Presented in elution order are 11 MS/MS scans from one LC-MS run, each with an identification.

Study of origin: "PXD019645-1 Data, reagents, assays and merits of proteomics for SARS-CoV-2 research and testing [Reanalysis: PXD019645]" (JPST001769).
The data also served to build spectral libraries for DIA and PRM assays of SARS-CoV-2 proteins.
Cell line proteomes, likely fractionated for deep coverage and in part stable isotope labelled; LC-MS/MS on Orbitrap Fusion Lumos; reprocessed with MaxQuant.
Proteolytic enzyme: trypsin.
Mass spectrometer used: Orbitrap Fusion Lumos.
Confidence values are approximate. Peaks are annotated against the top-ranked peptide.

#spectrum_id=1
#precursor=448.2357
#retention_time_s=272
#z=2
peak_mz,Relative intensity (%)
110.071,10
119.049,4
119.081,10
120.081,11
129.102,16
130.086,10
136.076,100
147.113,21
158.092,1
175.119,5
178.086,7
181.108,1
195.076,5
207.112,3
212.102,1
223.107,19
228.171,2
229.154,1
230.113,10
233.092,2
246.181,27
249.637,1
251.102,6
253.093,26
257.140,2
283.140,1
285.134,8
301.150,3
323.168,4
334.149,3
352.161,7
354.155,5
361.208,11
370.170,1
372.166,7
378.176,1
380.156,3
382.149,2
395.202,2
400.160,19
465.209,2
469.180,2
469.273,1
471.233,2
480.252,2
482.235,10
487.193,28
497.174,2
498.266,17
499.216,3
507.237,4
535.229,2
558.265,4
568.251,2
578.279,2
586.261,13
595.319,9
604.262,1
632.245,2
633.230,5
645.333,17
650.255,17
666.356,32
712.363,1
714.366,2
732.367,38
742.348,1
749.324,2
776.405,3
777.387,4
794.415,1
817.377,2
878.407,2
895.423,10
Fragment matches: y1 at 175.119, y3 at 395.202, y4 at 482.235, y5 at 595.319, y6 at 666.356, y7 at 794.415, b2 at 230.113, b3 at 301.150, y1-NH3 at 158.092, y3-NH3 at 378.176, y4-NH3 at 465.209, y7-H2O at 776.405, y7-NH3 at 777.387, b2-H2O at 212.102, b3-H2O at 283.140, immonium Y at 136.076
Hits:
1) TQALSGYR: confident
Intensity explained: 30%
Backbone bonds with an ion: 6 of 7
Stretches of unproven order: G6-Y7

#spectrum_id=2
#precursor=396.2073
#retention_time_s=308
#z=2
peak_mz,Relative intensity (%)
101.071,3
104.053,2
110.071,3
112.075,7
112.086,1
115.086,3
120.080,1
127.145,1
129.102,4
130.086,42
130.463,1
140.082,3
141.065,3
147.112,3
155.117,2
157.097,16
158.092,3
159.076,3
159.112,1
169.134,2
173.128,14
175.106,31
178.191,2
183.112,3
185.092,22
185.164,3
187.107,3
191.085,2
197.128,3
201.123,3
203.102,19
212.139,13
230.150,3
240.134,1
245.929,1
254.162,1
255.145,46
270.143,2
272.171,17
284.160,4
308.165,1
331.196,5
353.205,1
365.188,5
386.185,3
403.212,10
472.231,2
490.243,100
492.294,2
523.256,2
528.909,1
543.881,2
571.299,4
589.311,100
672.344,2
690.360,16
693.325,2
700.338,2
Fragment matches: y2 at 272.171, y3 at 403.212, y4 at 490.243, y5 at 589.311, y6 at 690.360, b2 at 203.102, y1-NH3 at 158.092, y2-H2O at 254.162, y2-NH3 at 255.145, y3-NH3 at 386.185, y4-H2O at 472.231, y5-H2O at 571.299, y6-H2O at 672.344, b2-H2O at 185.092, b3-H2O at 284.160, a2 at 175.106, internal-VS-CO at 159.112, internal-TV-CO at 173.128, internal-TV-H2O at 183.112, internal-VS at 187.107, internal-TV at 201.123, immonium M at 104.053, immonium R-NH3 at 112.086
Hits:
1) TTVSMPR: confident
Intensity explained: 73%
Backbone bonds with an ion: 5 of 6
Stretches of unproven order: P6-R7

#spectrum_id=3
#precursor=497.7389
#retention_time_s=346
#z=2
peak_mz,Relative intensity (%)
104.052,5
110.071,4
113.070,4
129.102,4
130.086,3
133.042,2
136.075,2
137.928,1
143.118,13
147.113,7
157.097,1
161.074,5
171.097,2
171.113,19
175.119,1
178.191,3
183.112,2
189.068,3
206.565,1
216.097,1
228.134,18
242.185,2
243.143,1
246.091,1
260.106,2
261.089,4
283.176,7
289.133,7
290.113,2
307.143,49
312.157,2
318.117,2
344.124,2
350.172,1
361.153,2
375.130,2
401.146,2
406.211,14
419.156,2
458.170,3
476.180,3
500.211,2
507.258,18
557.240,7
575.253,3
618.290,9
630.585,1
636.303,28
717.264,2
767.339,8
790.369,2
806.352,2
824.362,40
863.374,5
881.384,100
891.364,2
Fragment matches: y1 at 147.113, y2 at 307.143, y3 at 406.211, y4 at 507.258, y5 at 636.303, y6 at 767.339, y7 at 824.362, y8 at 881.384, b2 at 171.113, b3 at 228.134, y1-H2O at 129.102, y1-NH3 at 130.086, y2-H2O at 289.133, y2-NH3 at 290.113, y5-H2O at 618.290, y7-H2O at 806.352, y8-H2O at 863.374, a2 at 143.118, internal-GM-CO at 161.074, internal-GM at 189.068, internal-GGM at 246.091, internal-VC(+57.02) at 260.106, internal-ME at 261.089, internal-TVC(+57.02) at 361.153, internal-GGME at 375.130, internal-GMET at 419.156, immonium M at 104.052, immonium C(cam) at 133.042
Hits:
1) LGGMETVC(+57.02)K: confident
Intensity explained: 85%
Backbone bonds with an ion: 8 of 8
Stretches of unproven order: none

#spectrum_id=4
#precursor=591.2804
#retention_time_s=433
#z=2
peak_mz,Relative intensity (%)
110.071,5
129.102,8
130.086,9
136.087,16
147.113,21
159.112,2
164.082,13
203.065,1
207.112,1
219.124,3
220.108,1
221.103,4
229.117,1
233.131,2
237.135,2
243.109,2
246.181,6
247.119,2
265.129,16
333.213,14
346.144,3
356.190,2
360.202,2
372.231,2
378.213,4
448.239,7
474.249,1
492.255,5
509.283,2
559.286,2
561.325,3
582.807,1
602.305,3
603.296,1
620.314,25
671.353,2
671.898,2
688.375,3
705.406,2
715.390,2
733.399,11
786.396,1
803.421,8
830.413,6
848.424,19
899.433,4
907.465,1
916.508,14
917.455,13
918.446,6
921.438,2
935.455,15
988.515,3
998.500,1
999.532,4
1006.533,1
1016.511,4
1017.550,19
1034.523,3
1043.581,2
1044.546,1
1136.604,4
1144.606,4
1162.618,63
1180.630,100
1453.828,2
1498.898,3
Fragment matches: y1 at 147.113, y8 at 921.438, y9 at 1034.523, y1-H2O at 129.102, y1-NH3 at 130.086, y9-H2O at 1016.511, a2 at 233.131
Hits:
1) M(+15.99)IC(+57.02)DVEISAK: fairly confident
Intensity explained: 10%
Backbone bonds with an ion: 3 of 9
Stretches of unproven order: C3-A9

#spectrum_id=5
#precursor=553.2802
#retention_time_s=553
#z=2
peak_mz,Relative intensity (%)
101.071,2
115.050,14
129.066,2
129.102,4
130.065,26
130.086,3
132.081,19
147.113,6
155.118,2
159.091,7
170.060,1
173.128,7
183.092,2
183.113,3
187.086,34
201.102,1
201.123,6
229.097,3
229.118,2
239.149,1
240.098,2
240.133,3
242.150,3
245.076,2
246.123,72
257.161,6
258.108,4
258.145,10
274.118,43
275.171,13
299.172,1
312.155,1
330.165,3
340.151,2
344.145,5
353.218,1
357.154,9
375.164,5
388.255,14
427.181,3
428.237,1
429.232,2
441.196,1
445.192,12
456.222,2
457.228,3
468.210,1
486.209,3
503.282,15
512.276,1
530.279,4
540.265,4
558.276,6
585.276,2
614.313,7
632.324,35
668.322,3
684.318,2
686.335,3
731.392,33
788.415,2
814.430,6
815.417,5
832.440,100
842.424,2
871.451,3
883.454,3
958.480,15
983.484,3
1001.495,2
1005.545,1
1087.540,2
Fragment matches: y1 at 147.113, y2 at 275.171, y3 at 388.255, y4 at 503.282, y5 at 632.324, y6 at 731.392, y7 at 832.440, b2 at 274.118, b3 at 375.164, y1-H2O at 129.102, y1-NH3 at 130.086, y2-H2O at 257.161, y2-NH3 at 258.145, y5-H2O at 614.313, y7-H2O at 814.430, y7-NH3 at 815.417, y8-NH3 at 1001.495, b3-H2O at 357.154, b4-H2O at 456.222, a2 at 246.123, internal-TV-CO at 173.128, internal-TV-H2O at 183.113, internal-TV at 201.123, internal-VE at 229.118, internal-LQ at 242.150, internal-ED at 245.076, internal-TVE-H2O at 312.155, internal-TVE at 330.165, internal-VED at 344.145, internal-TVED at 445.192, internal-VEDL at 457.228, immonium Q at 101.071, immonium W at 159.091
Hits:
1) SWTVEDLQK: confident
Intensity explained: 71%
Backbone bonds with an ion: 7 of 8
Stretches of unproven order: S1-W2

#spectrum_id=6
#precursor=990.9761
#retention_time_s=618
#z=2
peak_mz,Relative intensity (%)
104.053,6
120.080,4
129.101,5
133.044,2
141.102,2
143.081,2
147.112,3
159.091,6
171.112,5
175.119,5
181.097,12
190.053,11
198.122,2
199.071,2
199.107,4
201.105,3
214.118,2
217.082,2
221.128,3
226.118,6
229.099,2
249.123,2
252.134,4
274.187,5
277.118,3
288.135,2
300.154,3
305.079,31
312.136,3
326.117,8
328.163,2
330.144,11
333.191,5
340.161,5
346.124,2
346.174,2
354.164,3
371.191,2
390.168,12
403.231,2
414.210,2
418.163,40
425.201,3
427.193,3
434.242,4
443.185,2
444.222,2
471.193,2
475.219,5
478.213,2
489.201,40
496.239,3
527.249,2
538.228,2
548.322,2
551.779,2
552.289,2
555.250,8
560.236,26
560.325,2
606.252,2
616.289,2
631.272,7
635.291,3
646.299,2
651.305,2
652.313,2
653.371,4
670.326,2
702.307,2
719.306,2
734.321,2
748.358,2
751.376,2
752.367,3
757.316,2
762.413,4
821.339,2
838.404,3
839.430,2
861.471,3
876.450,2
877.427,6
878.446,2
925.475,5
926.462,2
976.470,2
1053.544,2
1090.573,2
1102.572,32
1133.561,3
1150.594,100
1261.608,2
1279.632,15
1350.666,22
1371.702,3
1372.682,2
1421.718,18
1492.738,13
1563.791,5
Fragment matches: y1 at 175.119, y2 at 274.187, y3 at 403.231, y5 at 653.371, y8 at 925.475, y10 at 1053.544, y11 at 1150.594, y12 at 1279.632, y13 at 1350.666, y14 at 1421.718, y15 at 1492.738, y16 at 1563.791, b1 at 190.053, b2 at 305.079, b3 at 418.163, b4 at 489.201, b5 at 560.236, b6 at 631.272, b7 at 702.307, y11-NH3 at 1133.561, y12-H2O at 1261.608, b3-CH4SO at 354.164, b4-CH4SO at 425.201, b4-H2O at 471.193, b5-CH4SO at 496.239, a3 at 390.168, internal-AA at 143.081, internal-AAA at 214.118, internal-PGA at 226.118, internal-DLA at 300.154, internal-DLAA at 371.191, immonium M at 104.053
Hits:
1) (+42.01)-M(+15.99)DLAAAAEPGAGSQHLEVR: confident
Intensity explained: 63%
Backbone bonds with an ion: 14 of 18
Stretches of unproven order: G10-A11, G12-Q14, H15-L16

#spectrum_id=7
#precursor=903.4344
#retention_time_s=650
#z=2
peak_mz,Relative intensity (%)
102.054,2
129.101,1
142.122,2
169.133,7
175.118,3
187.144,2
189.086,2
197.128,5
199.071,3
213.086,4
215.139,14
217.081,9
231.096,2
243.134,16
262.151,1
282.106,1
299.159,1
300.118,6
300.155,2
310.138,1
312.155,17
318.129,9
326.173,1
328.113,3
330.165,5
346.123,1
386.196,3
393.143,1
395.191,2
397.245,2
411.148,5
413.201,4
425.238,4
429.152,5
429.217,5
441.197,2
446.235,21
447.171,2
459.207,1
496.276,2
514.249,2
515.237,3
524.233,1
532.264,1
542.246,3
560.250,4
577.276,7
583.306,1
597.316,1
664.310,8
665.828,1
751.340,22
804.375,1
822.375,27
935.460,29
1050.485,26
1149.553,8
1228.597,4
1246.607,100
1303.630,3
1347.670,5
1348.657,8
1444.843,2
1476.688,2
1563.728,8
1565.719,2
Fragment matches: y1 at 175.118, y2 at 262.151, y4 at 446.235, y5 at 577.276, y6 at 664.310, y7 at 751.340, y8 at 822.375, y9 at 935.460, y10 at 1050.485, y11 at 1149.553, y12 at 1246.607, y14 at 1476.688, y15 at 1563.728, b2 at 243.134, b3 at 330.165, b4 at 459.207, b5 at 560.250, y12-H2O at 1228.597, b3-H2O at 312.155, b4-H2O at 441.197, b5-H2O at 542.246, a2 at 215.139, internal-PV-CO at 169.133, internal-ES-CO at 189.086, internal-PV at 197.128, internal-ES-H2O at 199.071, internal-ET-H2O at 213.086, internal-ES at 217.081, internal-ET at 231.096, internal-SET-H2O at 300.118, internal-DLA at 300.155, internal-SET at 318.129, internal-ESE-H2O at 328.113, internal-ESE at 346.123, internal-TPVD at 413.201, internal-PVDL at 425.238, internal-ESET at 447.171, internal-PVDLA at 496.276, internal-PVDLAS at 583.306, immonium E at 102.054
Hits:
1) IESETPVDLASSMPSSR: confident
Intensity explained: 86%
Backbone bonds with an ion: 14 of 16
Stretches of unproven order: I1-E2, P14-S15

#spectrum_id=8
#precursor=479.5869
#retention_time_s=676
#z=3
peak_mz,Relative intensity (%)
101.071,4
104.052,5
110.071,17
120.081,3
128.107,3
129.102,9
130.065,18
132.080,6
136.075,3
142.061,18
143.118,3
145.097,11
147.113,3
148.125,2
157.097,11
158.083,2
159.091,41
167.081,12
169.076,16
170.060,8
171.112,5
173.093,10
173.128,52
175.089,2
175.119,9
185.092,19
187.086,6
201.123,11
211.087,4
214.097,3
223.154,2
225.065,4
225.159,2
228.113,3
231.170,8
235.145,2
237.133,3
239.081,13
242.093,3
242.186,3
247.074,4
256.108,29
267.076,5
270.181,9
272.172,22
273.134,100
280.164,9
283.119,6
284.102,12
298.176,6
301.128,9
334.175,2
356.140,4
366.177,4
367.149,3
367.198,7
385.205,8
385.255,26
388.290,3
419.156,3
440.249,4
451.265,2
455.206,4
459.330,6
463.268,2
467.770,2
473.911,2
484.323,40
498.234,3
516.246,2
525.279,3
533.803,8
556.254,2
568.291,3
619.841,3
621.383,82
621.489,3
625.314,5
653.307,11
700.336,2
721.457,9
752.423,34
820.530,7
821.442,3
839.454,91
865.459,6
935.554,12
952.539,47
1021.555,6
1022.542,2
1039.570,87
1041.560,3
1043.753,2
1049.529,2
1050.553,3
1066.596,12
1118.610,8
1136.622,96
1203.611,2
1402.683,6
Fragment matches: y1 at 175.119, y2 at 272.172, y3 at 385.255, y4 at 484.323, y5 at 621.383, y6 at 752.423, y7 at 839.454, y8 at 952.539, y9 at 1039.570, y10 at 1136.622, b2 at 301.128, y7-H2O at 821.442, y8-H2O^2+ at 467.770, y9-H2O at 1021.555, y9-NH3 at 1022.542, y10-H2O at 1118.610, b2-H2O at 283.119, b2-NH3 at 284.102, a2 at 273.134, p-NH3^3+ at 473.911, internal-PS-CO at 157.097, internal-PS-H2O at 167.081, internal-SL-CO at 173.128, internal-PS at 185.092, internal-SL at 201.123, internal-HV at 237.133, internal-PSL-H2O at 280.164, internal-PSL at 298.176, internal-SMH at 356.140, internal-PSLS at 385.205, internal-SMHV at 455.206, internal-PSLSM at 516.246, internal-PSLSMH at 653.307, immonium M at 104.052, immonium H at 110.071, immonium W at 159.091
Hits:
1) NWPSLSMHVLPR: confident
Intensity explained: 71%
Backbone bonds with an ion: 10 of 11
Stretches of unproven order: N1-W2

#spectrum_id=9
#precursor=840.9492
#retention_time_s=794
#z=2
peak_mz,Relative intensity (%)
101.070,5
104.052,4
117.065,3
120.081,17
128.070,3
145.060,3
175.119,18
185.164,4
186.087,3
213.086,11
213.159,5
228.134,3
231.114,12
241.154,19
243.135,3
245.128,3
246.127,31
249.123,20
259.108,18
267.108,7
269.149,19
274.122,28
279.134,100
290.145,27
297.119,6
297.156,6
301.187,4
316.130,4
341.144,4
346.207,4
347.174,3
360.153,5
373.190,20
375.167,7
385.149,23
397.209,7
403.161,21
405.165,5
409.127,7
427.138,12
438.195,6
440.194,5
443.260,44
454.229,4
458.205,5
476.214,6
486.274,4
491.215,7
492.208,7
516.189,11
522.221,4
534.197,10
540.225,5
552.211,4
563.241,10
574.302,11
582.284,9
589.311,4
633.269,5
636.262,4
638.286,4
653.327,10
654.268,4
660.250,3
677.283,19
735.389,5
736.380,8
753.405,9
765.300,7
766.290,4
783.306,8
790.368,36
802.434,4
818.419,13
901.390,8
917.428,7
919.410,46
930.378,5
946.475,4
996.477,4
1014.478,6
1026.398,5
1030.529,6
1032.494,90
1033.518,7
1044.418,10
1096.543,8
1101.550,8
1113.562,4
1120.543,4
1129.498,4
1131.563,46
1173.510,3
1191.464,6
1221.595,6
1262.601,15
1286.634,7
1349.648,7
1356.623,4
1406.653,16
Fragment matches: y10 at 1096.543, b2 at 274.122, b3 at 373.190, b4 at 486.274, y6-NH3 at 589.311, a2 at 246.127, immonium M at 104.052
Hits:
1) C(+57.02)IVLVTELM(+15.99)TSGTLK: fairly confident
Intensity explained: 9%
Backbone bonds with an ion: 4 of 14
Stretches of unproven order: C1-I2, T6-K15

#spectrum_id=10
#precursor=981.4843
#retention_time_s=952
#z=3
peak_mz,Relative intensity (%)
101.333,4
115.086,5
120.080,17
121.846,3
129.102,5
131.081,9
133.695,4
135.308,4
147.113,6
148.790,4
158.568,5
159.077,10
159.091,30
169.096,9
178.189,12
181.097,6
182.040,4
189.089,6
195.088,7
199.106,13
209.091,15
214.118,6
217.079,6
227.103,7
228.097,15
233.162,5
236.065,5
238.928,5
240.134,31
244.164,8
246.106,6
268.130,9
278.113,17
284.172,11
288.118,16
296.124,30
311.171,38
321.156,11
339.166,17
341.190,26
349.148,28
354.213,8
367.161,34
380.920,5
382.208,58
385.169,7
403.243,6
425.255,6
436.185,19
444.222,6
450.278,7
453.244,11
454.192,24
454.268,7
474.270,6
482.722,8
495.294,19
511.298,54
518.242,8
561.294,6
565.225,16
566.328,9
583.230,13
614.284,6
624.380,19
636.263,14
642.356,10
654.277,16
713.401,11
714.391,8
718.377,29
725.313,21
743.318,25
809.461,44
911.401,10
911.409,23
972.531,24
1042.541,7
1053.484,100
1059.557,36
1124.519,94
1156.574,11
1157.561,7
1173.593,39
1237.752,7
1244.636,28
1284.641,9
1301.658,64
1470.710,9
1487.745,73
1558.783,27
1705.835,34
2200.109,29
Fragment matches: y1 at 147.113, y2 at 284.172, y3 at 341.190, y5 at 511.298, y6 at 624.380, y8 at 809.461, y9 at 972.531, y10 at 1059.557, y11 at 1173.593, y12 at 1244.636, y13 at 1301.658, y14 at 1487.745, y15 at 1558.783, y16 at 1705.835, y22 at 2200.109, b2 at 227.103, b4 at 385.169, b8 at 743.318, b10 at 911.409, b12 at 1053.484, b13 at 1124.519, y1-H2O at 129.102, y10-NH3 at 1042.541, y11-NH3 at 1156.574, y13-NH3 at 1284.641, y14-NH3 at 1470.710, b2-H2O at 209.091, b3-H2O at 296.124, b4-H2O at 367.161, b5-H2O at 454.192, b6-H2O at 583.230, b7-H2O at 654.277, b8-H2O at 725.313, a2 at 199.106, internal-SA-CO at 131.081, internal-SA at 159.077, internal-AP at 169.096, internal-GH at 195.088, internal-AAA at 214.118, internal-SAS-H2O at 228.097, internal-AAP at 240.134, internal-SAS at 246.106, internal-ASE at 288.118, internal-AAPA at 311.171, internal-YGQ at 349.148, internal-PAAAA at 382.208, internal-ANSY at 436.185, internal-PAAAAL at 495.294, immonium F at 120.080, immonium W at 159.091
Hits:
1) EPSASEAAPAAAALFAWGANSYGQLGLGHK: confident
Intensity explained: 79%
Backbone bonds with an ion: 20 of 29
Stretches of unproven order: E1-P2, S3-A4, S5-A8, P9-A10, G23-Q24, G26-L27

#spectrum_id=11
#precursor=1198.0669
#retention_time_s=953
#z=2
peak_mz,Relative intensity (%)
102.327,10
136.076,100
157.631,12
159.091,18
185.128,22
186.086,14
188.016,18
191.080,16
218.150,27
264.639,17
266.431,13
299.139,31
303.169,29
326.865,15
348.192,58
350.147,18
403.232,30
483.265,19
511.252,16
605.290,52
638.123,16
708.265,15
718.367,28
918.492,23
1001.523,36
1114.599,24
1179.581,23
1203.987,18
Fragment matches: y2 at 218.150, y4 at 403.232, y6 at 605.290, y7 at 718.367, y9 at 918.492, b2 at 185.128, b3 at 348.192, b4 at 511.252, y10-CH4SO at 1001.523, internal-NA at 186.086, immonium Y at 136.076, immonium W at 159.091
Hits:
1) ALYYWNNEYIM(+15.99)SLISDNAAK: fairly confident
Intensity explained: 59%
Backbone bonds with an ion: 8 of 19
Stretches of unproven order: A1-L2, W5-M11, S12-L13, S15-D16, N17-A18, A19-K20